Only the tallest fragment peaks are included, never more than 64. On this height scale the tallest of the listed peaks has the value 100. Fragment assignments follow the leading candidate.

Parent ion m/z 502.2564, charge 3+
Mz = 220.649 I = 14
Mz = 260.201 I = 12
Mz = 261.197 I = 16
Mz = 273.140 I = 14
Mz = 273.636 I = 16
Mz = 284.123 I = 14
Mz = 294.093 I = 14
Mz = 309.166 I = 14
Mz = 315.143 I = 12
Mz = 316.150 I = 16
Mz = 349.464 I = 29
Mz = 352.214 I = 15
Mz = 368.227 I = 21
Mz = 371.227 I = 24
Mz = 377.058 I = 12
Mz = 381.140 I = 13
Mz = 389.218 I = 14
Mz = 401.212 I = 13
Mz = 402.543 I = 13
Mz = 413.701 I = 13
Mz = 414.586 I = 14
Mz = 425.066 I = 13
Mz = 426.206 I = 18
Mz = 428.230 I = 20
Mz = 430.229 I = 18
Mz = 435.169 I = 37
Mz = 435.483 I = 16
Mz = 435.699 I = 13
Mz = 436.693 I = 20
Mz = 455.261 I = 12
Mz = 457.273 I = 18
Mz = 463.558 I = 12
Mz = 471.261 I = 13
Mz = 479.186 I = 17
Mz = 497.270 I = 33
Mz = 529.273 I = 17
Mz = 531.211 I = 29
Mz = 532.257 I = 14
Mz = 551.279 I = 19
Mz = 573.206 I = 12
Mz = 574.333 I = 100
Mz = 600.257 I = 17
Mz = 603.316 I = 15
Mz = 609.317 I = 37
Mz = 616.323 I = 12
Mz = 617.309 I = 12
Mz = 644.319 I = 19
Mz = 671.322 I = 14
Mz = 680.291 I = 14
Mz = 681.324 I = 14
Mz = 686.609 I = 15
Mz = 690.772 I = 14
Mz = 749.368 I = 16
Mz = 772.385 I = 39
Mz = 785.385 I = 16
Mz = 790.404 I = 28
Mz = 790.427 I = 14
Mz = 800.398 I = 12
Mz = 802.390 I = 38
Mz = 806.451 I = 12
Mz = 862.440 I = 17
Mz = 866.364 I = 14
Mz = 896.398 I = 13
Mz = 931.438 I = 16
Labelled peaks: 260.201 -> y2, 368.227 -> b3-H2O, 371.227 -> y3-NH3, 428.230 -> internal WQL, 497.270 -> b4-H2O, 574.333 -> y4, 644.319 -> b5, 671.322 -> b11-NH3++, 772.385 -> y6-H2O, 790.404 -> y6, 802.390 -> b7, 931.438 -> b8
Match: KKEEEASEWQLK (90%)
Modified residues: none | Chemical formula: C66H105N17O23 | Monoisotopic mass: 1503.7569 Da | Error: -6.3 ppm | Share of listed intensity explained: 30% | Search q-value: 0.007 | Protein: Moesin-like (LOC113048853, A0A6P6K2W9) | Location: 437-448 | Precursor neutral mass: 1503.747 Da

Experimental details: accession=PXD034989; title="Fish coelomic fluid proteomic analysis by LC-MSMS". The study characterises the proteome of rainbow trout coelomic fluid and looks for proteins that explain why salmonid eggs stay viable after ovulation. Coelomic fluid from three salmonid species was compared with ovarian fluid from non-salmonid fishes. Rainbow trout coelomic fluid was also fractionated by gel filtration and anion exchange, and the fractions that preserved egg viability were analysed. Proteins were subjected to digestion with trypsin. MS instrument: timsTOF Pro.